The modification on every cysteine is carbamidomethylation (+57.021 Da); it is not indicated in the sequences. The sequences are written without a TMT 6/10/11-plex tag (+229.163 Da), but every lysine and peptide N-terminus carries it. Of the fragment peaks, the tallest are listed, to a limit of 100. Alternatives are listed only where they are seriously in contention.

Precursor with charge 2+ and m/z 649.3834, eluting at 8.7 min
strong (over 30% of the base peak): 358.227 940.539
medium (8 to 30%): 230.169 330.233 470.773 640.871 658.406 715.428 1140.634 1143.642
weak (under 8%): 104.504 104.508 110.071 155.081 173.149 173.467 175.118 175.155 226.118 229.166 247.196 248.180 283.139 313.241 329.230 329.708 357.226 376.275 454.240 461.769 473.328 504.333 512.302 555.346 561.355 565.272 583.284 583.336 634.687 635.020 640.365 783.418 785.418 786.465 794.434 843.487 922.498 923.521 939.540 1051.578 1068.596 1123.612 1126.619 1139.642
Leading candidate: QPGAGPGQK - 0.99
Formula: C51[13C]8H98N14[15N]2O16
Intensity explained: 76%
Cleavages seen: 8 of 8
Order not fixed by the main ion series: none
Explained peaks: {"376.275": "y1", "504.333": "y2", "561.355": "y3", "658.406": "y4", "329.708": "y4(2+)", "715.428": "y5", "786.465": "y6", "843.487": "y7", "940.539": "y8", "470.773": "y8(2+)", "358.227": "b1", "512.302": "b3", "583.336": "b4", "640.365": "b5", "794.434": "b7", "922.498": "b8", "923.521": "y8-NH3", "330.233": "a1", "555.346": "a4", "640.871": "parent-NH3(2+)", "155.081": "internal PG", "226.118": "internal PGA", "283.139": "internal PGQ", "230.169": "tag ion"}

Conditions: Sample origin: Thermochaetoides thermophila. Conditions of this sample: strain: CGMCC 3.17990; material: mycelium; medium: CCM medium; time: 3 days growth; temperature: 30, 50 and 55 °C mixed in one TMT set; fraction: 8. Enzymatic digestion was performed using trypsin. Acquisition: HCD on Q Exactive Plus.